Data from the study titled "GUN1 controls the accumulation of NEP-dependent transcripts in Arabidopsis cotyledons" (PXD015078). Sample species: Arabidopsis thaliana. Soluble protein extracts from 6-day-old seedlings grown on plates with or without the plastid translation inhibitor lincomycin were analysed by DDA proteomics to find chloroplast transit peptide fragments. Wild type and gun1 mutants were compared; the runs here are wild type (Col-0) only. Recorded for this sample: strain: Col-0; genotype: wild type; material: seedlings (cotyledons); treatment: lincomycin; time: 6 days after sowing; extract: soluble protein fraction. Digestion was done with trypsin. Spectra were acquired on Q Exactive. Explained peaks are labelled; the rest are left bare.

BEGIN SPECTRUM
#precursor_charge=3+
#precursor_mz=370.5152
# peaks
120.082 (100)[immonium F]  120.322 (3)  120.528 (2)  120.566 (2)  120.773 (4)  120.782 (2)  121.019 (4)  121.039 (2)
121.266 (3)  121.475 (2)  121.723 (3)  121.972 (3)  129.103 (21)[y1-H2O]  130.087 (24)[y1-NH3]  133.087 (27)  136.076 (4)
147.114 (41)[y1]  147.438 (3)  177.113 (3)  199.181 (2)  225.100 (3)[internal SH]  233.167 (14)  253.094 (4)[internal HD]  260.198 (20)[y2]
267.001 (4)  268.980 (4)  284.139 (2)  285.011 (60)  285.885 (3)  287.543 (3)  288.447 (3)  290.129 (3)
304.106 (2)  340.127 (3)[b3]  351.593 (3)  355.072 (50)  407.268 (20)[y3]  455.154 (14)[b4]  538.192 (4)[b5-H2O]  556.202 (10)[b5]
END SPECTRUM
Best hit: DSHDTFFLK
Estimated probability: 99%
Modifications: none
Error: +4.4 ppm
Backbone bonds with an ion: 6 of 8
Taxon: Arabidopsis thaliana